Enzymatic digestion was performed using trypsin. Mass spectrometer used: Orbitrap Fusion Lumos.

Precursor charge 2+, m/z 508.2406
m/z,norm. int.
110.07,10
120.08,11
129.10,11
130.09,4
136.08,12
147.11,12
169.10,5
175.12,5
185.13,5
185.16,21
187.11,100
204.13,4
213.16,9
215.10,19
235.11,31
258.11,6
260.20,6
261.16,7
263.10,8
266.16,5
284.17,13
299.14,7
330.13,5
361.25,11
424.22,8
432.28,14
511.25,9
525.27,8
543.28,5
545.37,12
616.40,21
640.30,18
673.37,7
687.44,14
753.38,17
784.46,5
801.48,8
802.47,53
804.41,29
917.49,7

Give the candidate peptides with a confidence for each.
DFLESYGGK 99%

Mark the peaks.
120.08: imm. F; 129.10: y1-H2O; 130.09: y1-NH3; 136.08: imm. Y; 147.11: y1; 187.11: y2-NH3; 204.13: y2; 235.11: a2; 261.16: y3; 263.10: b2; 424.22: y4; 511.25: y5; 640.30: y6; 753.38: y7

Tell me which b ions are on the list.
b2.

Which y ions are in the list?
y1, y2, y3, y4, y5, y6 and y7.